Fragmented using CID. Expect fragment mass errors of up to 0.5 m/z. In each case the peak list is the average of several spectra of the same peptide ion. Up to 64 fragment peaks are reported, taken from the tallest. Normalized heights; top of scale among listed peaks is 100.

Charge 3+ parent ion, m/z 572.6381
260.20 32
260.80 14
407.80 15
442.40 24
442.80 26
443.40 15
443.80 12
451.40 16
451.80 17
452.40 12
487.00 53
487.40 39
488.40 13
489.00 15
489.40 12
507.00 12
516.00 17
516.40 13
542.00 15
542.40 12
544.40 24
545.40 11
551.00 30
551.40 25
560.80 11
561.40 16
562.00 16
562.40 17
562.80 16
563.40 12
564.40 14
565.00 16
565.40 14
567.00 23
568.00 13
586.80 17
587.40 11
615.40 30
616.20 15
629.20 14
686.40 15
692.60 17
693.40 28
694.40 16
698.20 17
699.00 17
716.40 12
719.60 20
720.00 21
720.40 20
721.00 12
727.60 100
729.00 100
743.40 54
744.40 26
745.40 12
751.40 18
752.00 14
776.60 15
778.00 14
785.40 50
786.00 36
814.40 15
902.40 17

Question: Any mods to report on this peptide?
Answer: None.

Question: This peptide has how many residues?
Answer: Number of residues: 18.

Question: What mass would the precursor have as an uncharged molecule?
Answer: 1714.892 Da [(m/z − 1.00728) × 3].

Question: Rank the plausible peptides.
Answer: {"ITAPDMSSVAGAANVAIK": "very strong"}

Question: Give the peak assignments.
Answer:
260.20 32 y2
260.80 14 ?
407.80 15 y9++
442.40 24 ?
442.80 26 ?
443.40 15 ?
443.80 12 ?
451.40 16 ?
451.80 17 b9++
452.40 12 ?
487.00 53 b10++
487.40 39 ?
488.40 13 ?
489.00 15 ?
489.40 12 ?
507.00 12 ?
516.00 17 b11++
516.40 13 ?
542.00 15 ?
542.40 12 ?
544.40 24 y5 or y12++
545.40 11 ?
551.00 30 ?
551.40 25 b12++
560.80 11 ?
561.40 16 ?
562.00 16 ?
562.40 17 ?
562.80 16 ?
563.40 12 ?
564.40 14 ?
565.00 16 ?
565.40 14 ?
567.00 23 ?
568.00 13 ?
586.80 17 b13++
587.40 11 ?
615.40 30 y6
616.20 15 ?
629.20 14 b6
686.40 15 y7
692.60 17 ?
693.40 28 b15++
694.40 16 ?
698.20 17 ?
699.00 17 ?
716.40 12 ?
719.60 20 ?
720.00 21 ?
720.40 20 ?
721.00 12 ?
727.60 100 ?
729.00 100 b16++
743.40 54 y8
744.40 26 y8 isotope
745.40 12 ?
751.40 18 y16++
752.00 14 ?
776.60 15 ?
778.00 14 ?
785.40 50 b17++ or b8-H2O
786.00 36 ?
814.40 15 y9
902.40 17 b9

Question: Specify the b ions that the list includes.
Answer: b6, b9, b10, b11, b12, b13, b15 and b16.

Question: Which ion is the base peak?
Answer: The identity of the m/z 729.00 peak is b16++: the first 16 residues (ITAPDMSSVAGAANVA), charge 2+.